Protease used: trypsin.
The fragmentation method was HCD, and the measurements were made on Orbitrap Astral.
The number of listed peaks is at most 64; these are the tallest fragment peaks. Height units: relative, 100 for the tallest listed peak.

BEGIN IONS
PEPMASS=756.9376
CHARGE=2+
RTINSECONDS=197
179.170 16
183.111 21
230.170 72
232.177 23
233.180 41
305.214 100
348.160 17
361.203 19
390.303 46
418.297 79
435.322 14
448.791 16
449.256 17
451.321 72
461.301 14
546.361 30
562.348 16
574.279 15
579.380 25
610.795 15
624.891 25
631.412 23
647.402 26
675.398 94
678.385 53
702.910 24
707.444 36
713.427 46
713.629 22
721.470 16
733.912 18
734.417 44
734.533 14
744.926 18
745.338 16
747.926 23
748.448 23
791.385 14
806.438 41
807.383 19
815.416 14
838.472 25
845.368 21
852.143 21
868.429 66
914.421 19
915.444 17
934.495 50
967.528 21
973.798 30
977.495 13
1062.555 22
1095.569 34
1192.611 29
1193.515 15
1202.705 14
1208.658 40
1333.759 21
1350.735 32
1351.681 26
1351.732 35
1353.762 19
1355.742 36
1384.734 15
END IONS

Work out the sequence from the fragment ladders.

The precursor ion at m/z 756.9376 carries charge 2+, so its neutral mass is 1511.861 Da.

y ladder as read from the C-terminus, with water plus a proton (19.018) as the base:
y1 451.321: +432.303 = K(+304.21)
y2 579.380: +128.059 = Q
y3 707.444: +128.064 = Q
y4 838.472: +131.028 = M
y5 967.528: +129.056 = E
y6 1095.569: +128.041 = Q
Subtract the last y ion from the whole peptide (MH+): 417.30 = L/I with the terminal +304.21

b ions: N-terminus first, starting mass one proton (1.007):
b1 418.297: +417.290 = L/I with the terminal +304.21
b2 546.361: +128.064 = Q
b3 675.398: +129.037 = E
b4 806.438: +131.040 = M
b5 934.495: +128.057 = Q
b6 1062.555: +128.060 = Q
From: last b ion; to: whole peptide (MH+ - H2O); difference: 432.30 = K(+304.21)

The spectrum matches (tmtpro)-IQEMQQK(tmtpro), whose calculated mass is 1511.863 Da. Note that the steps do not separate L from I.

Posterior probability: 0.99
Matched peaks: {"305.214": "whole tag", "390.303": "a1", "418.297": "b1", "451.321": "y1", "546.361": "b2", "562.348": "y2-NH3", "579.380": "y2", "647.402": "a3", "675.398": "b3", "707.444": "y3", "747.926": "precursor-H2O²⁺", "806.438": "b4", "838.472": "y4", "934.495": "b5", "967.528": "y5", "1062.555": "b6", "1095.569": "y6"}